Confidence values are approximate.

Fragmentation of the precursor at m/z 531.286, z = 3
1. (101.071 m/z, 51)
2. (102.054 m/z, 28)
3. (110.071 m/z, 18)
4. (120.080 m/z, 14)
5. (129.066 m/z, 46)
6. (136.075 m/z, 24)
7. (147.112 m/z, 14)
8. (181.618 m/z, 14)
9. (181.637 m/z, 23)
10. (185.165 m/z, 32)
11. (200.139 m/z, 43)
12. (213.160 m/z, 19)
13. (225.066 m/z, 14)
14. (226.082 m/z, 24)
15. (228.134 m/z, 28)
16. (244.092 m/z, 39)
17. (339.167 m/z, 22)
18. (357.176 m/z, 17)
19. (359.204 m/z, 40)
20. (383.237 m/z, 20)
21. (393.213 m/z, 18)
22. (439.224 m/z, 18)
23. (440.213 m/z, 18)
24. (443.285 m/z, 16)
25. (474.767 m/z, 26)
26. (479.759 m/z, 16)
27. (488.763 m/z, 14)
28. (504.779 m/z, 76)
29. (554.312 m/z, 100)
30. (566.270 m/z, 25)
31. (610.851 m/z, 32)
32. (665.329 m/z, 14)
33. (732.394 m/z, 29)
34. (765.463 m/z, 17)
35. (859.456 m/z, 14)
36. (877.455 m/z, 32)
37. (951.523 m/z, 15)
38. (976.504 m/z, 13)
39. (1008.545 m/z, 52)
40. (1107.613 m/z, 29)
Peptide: GAENIVGGEHGKPTLL
Certainty: fairly high, 90%
Modified residues: none; Elemental formula: C69H114N20O23; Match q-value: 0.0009; Residues the ladder does not order: G1-A2, E3-N4, G8-E9, H10-K12, P13-L16
Identified fragments: 554.312 y11++ | 504.779 y10++ | 1008.545 y10+ | 101.071 a2+ | 129.066 b2+ | 200.139 internal NI-CO | 244.092 internal EN | 185.165 internal IV-CO | 610.851 y12++ | 1107.613 y11+ | 732.394 y14++ | 102.054 immonium E | 228.134 internal NI | 226.082 internal EN-H2O | 339.167 internal ENI-H2O | 383.237 y7++ | 213.160 internal IV | 110.071 immonium H | 765.463 y7+ | 357.176 internal ENI | 443.285 y4+ | 951.523 y9+ | 665.329 b14-H2O++

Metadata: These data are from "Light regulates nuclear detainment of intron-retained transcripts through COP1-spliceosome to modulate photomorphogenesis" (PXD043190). This sample is of Arabidopsis thaliana origin. Protease: trypsin. For these measurements the instrument was Orbitrap Fusion and fragmentation was done by HCD.